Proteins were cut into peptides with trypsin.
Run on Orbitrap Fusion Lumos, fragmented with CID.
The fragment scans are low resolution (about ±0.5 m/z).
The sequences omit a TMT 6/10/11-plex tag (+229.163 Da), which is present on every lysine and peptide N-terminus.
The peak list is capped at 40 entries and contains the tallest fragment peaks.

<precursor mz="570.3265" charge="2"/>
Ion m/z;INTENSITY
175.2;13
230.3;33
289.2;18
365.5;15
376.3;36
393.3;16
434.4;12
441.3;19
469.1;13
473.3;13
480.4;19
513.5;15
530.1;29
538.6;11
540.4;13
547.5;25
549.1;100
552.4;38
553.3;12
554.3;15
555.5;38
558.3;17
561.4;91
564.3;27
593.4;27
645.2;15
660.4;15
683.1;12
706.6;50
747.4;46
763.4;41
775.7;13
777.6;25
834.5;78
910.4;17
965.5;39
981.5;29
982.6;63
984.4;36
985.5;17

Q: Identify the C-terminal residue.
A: Arginine (R).

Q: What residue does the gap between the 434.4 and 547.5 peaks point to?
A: The gap comes to 113.1. The residue that fits is leucine or isoleucine (L/I), residue mass 113.1.

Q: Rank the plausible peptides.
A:
1. YSLLGAMR: almost certain

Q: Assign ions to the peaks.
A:
561.4  p-H2O 2+
834.5  b6
706.6  b4
747.4  y7
763.4  b5
965.5  b7
593.4  b3
547.5  y5
480.4  b2
289.2  y2-NH3
393.3  b1
660.4  y6
175.2  y1
434.4  y4

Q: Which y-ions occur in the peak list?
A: y1, y4, y5, y6 and y7.

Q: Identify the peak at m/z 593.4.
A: It is b3 at m/z 593.4: the first 3 residues (YSL), charge 1+.

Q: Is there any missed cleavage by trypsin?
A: Zero missed sites.